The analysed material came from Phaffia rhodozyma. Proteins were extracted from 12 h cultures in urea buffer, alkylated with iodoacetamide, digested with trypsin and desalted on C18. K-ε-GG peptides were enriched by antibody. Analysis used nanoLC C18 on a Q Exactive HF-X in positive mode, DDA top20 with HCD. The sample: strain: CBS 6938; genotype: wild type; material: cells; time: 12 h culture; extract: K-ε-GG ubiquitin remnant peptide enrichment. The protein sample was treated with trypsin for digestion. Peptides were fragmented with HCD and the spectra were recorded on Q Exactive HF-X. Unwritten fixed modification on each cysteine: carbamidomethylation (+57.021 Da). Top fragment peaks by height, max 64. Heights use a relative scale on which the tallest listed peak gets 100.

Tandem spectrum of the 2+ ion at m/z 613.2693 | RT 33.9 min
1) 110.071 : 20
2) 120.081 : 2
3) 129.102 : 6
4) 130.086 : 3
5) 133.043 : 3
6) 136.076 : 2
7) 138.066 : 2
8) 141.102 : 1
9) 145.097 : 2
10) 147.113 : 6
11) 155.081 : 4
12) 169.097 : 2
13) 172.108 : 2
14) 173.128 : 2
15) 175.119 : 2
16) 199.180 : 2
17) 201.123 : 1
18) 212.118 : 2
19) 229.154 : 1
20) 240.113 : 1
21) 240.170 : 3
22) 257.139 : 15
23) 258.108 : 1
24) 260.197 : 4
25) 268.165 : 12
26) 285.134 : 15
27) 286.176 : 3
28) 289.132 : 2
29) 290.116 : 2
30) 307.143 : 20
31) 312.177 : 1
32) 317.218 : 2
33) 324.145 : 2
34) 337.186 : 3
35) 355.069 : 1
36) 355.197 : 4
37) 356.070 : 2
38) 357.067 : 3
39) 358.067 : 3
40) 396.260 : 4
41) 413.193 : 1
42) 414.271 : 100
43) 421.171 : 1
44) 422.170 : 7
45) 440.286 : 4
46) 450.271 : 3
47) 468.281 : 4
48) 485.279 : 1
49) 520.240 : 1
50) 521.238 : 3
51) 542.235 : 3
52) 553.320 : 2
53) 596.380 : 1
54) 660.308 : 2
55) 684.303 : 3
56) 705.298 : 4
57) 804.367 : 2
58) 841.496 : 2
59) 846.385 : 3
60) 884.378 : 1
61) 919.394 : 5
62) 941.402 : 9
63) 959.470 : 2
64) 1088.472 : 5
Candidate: HFGAEYVDCK - 99%
Modifications: only the fixed ones
Formula: C54H76N14O17S
Bonds covered: 9 of 9
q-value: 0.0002
Source protein: thymidylate synthase (A0A0F7SIL4)
Position in protein: 129-138
Protein's organism: Phaffia rhodozyma
Order taken from the database: none
Peak assignments:
110.071 imm(H)
307.143 y2
285.134 b2
257.139 a2
941.402 y8
422.170 y3
129.102 y1-H2O
147.113 y1
1088.472 y9
919.394 b8
705.298 b6
542.235 b5
133.043 imm(C(cam))
521.238 y4
130.086 y1-NH3
684.303 y5
136.076 imm(Y)
289.132 y2-H2O
290.116 y2-NH3
120.081 imm(F)
324.145 b3-H2O
804.367 b7
421.171 int. GAEY
413.193 b4
258.108 int. GAE
884.378 y7